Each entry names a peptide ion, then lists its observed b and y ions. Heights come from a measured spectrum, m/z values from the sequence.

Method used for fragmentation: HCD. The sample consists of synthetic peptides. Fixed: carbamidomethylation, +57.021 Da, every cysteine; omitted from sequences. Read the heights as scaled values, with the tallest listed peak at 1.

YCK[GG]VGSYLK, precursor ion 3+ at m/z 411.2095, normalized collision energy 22
147.1128/0.09 <y1>
255.6497/0.03 <y4(2+)>
260.1969/0.07 <y2>
283.6232/0.09 <b3(2+)>
284.1605/0.06 <y5(2+)>
324.1013/0.19 <b2>
333.1574/0.17 <b4(2+)>
361.6682/0.02 <b5(2+)>
423.2602/0.09 <y3>
454.7636/0.18 <y7(2+)>
510.2922/0.19 <y4>
534.7789/0.17 <y8(2+)>
566.2391/0.12 <b3>
567.3137/1.00 <y5>
665.3076/0.04 <b4>
666.3821/0.13 <y6>
972.4244/0.02 <b7>

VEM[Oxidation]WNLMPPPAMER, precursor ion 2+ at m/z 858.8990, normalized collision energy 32
175.1190/0.03 <y1>
229.1183/0.09 <b2>
304.1616/0.01 <y2>
376.1537/0.06 <b3>
399.2024/0.01 <y7(2+)>
603.2919/0.05 <y5>
676.2759/0.02 <b5>
700.3447/0.07 <y6>
789.3600/0.03 <b6>
797.3975/1.00 <y7>
920.4005/0.02 <b7>
928.4379/0.17 <y8>
1041.5220/0.06 <y9>
1155.5649/0.07 <y10>
1341.6442/0.03 <y11>

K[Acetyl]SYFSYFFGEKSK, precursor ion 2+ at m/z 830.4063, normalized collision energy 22
147.1128/0.05 <y1>
234.1448/0.21 <y2>
258.1448/0.57 <b2>
362.2398/0.31 <y3>
421.2082/0.56 <b3>
491.2824/0.05 <y4>
548.3038/0.36 <y5>
568.2766/0.32 <b4>
655.3086/0.14 <b5>
695.3723/0.42 <y6>
701.8375/0.56 <y11(2+)>
745.3535/0.18 <y12(2+)>
757.3535/0.13 <b12(2+)>
818.3719/0.12 <b6>
842.4407/0.55 <y7>
965.4404/0.14 <b7>
1005.5040/0.46 <y8>
1092.5360/1.00 <y9>
1112.5088/0.04 <b8>
1239.6045/0.76 <y10>
1298.5729/0.19 <b10>
1402.6677/0.73 <y11>
1426.6677/0.15 <b11>
1489.6998/0.22 <y12>
1513.6998/0.10 <b12>

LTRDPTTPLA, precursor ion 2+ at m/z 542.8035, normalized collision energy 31
203.1390/0.09 <y2>
292.1635/0.02 <b5(2+)>
300.1918/0.60 <y3>
371.2401/0.03 <b3>
401.2395/0.06 <y4>
441.7376/0.06 <b8(2+)>
486.2671/0.16 <b4>
583.3198/0.03 <b5>
684.3675/0.09 <b6>
785.4152/1.00 <b7>
870.4680/0.02 <y8>
971.5156/0.02 <y9>
995.5520/0.02 <b9>

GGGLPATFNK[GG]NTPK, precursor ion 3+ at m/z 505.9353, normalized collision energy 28
115.0502/0.03 <b2>
147.1128/0.01 <y1>
172.0717/0.05 <b3>
244.1656/0.08 <y2>
285.1557/0.05 <b4>
345.2133/0.02 <y3>
459.2562/0.02 <y4>
481.7563/0.01 <y7(2+)>
532.2802/0.05 <y8(2+)>
567.7988/0.03 <y9(2+)>
616.3251/1.00 <y10(2+)>
672.8671/0.02 <y11(2+)>
701.3940/0.04 <y5>
815.4370/0.05 <y6>
962.5054/0.05 <y7>
1063.5531/0.08 <y8>
1134.5902/0.03 <y9>

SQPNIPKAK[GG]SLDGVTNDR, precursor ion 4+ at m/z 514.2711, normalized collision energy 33
175.1190/0.23 <y1>
216.0979/0.50 <b2>
253.1219/0.05 <y4(2+)>
404.1888/0.17 <y3>
505.2365/0.78 <y4>
581.3112/0.03 <y15(3+)>
604.3049/0.09 <y5>
613.6622/0.24 <y16(3+)>
661.3264/0.55 <y6>
709.3734/0.07 <y12(2+)>
757.8997/1.00 <y13(2+)>
776.3533/0.45 <y7>
814.4418/0.25 <y14(2+)>
871.4632/0.25 <y15(2+)>
889.4374/0.12 <y8>
976.4694/0.19 <y9>
1218.6073/0.05 <y10>
1289.6444/0.07 <y11>